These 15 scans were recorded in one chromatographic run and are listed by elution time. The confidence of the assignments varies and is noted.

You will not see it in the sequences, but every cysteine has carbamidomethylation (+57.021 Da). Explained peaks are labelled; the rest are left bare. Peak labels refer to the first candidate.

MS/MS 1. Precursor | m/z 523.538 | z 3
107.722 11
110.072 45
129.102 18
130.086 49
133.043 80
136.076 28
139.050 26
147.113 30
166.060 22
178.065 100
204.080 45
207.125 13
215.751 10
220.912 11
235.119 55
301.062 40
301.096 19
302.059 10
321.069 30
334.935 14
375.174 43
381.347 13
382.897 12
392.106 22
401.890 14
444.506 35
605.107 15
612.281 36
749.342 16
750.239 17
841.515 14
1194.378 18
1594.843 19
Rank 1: no reliable match

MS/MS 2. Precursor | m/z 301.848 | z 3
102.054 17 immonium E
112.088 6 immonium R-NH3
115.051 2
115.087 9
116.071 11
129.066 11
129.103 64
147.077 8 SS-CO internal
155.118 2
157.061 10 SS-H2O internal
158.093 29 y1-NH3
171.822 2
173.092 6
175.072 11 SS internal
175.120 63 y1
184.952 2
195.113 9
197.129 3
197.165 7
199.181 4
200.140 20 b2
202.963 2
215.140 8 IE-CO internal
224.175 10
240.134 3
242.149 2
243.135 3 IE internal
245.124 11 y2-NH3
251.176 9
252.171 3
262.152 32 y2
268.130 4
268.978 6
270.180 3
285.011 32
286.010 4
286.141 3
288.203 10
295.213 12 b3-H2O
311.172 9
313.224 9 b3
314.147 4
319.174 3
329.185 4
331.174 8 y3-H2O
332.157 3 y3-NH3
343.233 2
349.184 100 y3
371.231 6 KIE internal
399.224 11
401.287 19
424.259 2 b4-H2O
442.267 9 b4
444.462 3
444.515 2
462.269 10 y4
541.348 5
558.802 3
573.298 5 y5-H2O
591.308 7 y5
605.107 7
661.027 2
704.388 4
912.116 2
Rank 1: AKIELSSR [almost certain]
Matched intensity: 56%; Protein: Chaperone protein DnaK (dnaK, A0AA87TFF2)

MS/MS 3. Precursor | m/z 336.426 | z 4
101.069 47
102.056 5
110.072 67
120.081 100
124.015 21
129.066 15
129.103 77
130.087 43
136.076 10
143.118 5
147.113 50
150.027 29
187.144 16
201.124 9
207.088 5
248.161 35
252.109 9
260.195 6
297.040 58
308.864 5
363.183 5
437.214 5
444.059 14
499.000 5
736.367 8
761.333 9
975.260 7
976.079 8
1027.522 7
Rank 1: no confident match

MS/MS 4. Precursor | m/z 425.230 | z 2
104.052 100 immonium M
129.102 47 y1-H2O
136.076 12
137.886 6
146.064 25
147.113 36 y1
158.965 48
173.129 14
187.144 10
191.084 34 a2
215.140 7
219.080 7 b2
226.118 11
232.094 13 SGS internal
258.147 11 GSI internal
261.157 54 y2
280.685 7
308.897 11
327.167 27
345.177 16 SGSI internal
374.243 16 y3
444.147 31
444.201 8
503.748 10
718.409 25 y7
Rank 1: MSGSIINK [highly likely]
Matched intensity: 61%; Protein: HEAT repeat domain-containing protein (HMPREF9195_01524, A0AA87NPX7)

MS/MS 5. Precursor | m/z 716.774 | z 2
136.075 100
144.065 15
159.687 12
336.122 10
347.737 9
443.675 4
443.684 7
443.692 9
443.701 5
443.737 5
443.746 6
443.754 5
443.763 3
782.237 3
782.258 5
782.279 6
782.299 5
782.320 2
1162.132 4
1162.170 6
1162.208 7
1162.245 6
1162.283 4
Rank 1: no peptide assigned

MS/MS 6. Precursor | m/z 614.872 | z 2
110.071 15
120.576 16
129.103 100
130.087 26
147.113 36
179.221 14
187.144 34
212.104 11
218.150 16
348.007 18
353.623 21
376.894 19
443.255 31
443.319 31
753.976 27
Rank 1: none found

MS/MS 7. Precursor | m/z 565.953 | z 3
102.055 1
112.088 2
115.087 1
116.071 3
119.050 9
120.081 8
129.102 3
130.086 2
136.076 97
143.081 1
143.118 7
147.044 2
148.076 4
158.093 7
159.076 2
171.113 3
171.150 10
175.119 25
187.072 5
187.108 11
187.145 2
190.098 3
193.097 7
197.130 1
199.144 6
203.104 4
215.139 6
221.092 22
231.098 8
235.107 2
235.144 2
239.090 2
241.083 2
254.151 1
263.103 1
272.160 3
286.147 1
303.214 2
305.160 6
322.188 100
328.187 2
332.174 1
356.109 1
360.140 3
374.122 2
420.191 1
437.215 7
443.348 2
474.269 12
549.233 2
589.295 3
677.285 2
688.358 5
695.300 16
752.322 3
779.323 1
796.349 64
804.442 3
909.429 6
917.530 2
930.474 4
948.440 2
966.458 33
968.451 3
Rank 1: unassigned
Some peaks fit a peptide that may have been co-isolated: YGITEEDFR, 2+, precursor 565.26. Ions: y1 = 175.119; b2 = 221.092; y2 = 322.188; y3 = 437.215; y5 = 695.300; y6 = 796.349; y7 = 909.429; y8 = 966.458

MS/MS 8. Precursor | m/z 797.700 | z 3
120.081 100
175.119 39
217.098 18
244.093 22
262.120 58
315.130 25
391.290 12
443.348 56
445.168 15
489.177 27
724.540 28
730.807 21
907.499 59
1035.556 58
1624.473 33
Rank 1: unidentified

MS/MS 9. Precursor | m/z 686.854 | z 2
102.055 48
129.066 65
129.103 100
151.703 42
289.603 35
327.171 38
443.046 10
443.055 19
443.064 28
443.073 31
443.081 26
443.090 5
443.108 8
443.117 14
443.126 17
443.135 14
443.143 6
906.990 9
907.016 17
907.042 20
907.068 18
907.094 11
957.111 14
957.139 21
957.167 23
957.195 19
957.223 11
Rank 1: unknown

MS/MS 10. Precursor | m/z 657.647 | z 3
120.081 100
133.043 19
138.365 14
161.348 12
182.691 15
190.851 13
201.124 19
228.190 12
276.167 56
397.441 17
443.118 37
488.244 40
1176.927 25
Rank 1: unassigned

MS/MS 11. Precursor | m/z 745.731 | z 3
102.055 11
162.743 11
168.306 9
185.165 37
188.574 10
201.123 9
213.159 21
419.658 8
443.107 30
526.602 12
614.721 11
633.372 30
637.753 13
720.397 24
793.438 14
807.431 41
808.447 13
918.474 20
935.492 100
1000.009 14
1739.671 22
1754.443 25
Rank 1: no reliable match

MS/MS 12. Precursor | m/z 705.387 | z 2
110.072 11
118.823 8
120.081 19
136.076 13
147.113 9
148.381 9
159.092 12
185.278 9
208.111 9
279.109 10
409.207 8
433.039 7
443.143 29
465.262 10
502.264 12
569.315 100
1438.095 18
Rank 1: unidentified

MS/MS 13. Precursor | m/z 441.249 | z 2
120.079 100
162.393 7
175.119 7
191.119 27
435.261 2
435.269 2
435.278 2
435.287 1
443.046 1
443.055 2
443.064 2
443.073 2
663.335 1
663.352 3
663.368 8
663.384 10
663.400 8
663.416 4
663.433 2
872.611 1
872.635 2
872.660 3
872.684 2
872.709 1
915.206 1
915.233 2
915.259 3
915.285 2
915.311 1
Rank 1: not identified

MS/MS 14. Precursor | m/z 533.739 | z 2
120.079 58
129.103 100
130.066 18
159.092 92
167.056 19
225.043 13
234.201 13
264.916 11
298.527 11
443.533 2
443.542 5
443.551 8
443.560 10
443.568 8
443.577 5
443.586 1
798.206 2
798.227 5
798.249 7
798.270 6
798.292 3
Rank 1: not identified

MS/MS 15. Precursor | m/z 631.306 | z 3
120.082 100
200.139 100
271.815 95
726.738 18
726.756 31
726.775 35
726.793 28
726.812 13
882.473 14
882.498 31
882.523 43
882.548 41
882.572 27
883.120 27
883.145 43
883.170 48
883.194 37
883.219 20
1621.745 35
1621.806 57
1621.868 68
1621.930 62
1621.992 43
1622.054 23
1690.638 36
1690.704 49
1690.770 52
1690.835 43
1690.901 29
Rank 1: unknown

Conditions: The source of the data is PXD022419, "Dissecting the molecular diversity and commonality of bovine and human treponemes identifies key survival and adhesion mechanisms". Sample conditions: material: cell pellet. Enzyme used for proteolysis: trypsin. Instrument | Q Exactive.